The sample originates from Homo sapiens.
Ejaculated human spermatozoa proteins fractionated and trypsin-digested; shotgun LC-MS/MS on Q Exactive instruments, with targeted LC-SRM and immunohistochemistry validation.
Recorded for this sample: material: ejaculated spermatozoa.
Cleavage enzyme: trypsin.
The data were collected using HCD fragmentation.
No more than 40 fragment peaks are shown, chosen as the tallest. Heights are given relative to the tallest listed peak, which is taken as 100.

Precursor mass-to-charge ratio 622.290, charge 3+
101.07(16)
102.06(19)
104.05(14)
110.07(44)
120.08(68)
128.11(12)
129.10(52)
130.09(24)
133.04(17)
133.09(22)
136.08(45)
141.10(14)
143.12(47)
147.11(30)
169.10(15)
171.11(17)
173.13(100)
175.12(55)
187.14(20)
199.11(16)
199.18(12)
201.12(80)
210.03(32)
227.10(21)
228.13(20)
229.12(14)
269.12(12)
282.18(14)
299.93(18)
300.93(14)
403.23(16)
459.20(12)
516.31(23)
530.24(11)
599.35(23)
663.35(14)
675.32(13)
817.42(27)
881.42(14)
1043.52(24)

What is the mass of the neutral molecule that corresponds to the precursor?
In daltons, 1863.848, from (m/z − 1.00728) × 3.

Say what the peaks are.
175.12  y1 +R
403.23  y3 +ID
516.31  y4 +I
663.35  y5 +M(+15.99)
881.42  y7 +SM
171.11  b2 +AV
228.13  b3 +G
459.20  b5 +AC(+57.02)
530.24  b6 +A
599.35  y5-CH4SO
817.42  y7-CH4SO
1043.52  y9-CH4SO
143.12  a2
102.06  imm E
104.05  imm M
133.04  imm C(cam)

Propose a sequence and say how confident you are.
AVGAC(+57.02)AVEPESMM(+15.99)IIDR (very likely, 95%)

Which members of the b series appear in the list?
b2, b3, b5 and b6.

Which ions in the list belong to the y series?
y1, y3, y4, y5 and y7.

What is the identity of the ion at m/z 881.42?
The signal at m/z 881.42 corresponds to y7, namely the last 7 residues (SMMIIDR), charge 1+.